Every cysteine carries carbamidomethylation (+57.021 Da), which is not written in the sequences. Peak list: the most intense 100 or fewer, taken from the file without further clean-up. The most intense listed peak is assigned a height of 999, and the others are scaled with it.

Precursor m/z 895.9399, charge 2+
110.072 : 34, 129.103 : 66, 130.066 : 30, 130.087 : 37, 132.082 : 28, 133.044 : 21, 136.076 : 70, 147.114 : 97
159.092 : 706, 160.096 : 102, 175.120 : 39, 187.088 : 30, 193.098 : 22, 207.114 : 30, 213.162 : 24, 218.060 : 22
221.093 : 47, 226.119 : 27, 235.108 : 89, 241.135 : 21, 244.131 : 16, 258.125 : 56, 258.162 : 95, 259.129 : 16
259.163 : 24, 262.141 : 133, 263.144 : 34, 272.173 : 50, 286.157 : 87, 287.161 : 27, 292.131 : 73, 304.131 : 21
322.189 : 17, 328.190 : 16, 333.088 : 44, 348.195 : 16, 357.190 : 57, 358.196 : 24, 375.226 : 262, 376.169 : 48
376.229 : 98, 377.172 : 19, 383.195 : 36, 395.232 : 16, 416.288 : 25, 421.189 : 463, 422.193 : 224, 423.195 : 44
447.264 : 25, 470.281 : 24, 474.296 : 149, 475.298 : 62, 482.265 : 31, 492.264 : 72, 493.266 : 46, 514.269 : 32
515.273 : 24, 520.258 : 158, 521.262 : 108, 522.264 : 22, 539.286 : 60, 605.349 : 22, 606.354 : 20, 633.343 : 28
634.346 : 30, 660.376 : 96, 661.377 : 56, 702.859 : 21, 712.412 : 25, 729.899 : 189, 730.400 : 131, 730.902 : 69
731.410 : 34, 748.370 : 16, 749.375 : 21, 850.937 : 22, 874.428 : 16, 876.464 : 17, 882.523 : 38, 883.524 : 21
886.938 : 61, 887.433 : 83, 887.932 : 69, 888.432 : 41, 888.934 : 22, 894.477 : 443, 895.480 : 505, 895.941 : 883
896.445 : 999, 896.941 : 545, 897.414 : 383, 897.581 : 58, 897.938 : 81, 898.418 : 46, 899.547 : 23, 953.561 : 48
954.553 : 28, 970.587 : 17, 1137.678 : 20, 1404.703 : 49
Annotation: 175.120 y1 +R | 272.173 y2 +P | 899.547 y8 | 970.587 y9 +A | 729.899 y14^2 | 218.060 b2 +CG | 333.088 b3 +D | 712.412 y6-NH3 | 882.523 y8-NH3 | 953.561 y9-NH3 | 1137.678 y11-NH3 | 133.044 a1 | 886.938 prec-H2O^2 | 887.433 prec-NH3^2 | 895.941 prec^2 | 730.400 y14^2+i | 730.902 y14^2+2i | 731.410 y14^2+3i | 883.524 y8-NH3+i | 887.932 prec-NH3^2+i | 888.432 prec-NH3^2+2i | 888.934 prec-NH3^2+3i | 896.445 prec^2+i | 896.941 prec^2+2i
Possible peptides:
1. CGDCGSALAGISTLRPR	99%
Modifications: only the fixed ones
Elemental formula: C71H123N25O25S2
Mass error: +5.0 ppm
Intensity explained: 36%
Bonds covered: 6 of 16
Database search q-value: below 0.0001
From protein: Large ribosomal subunit protein eL34 (RPL34B, A0A1D8PDZ1)
Residues the ladder does not order: C1-G2, C4-L8, G10-R15

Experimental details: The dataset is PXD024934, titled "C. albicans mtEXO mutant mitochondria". The sample derives from Candida albicans. Sample details: material: isolated mitochondria; extract: FASP trypsin digest. The proteins underwent trypsin digestion. The mass spectrometer used was LTQ Orbitrap Elite, with HCD as the fragmentation method.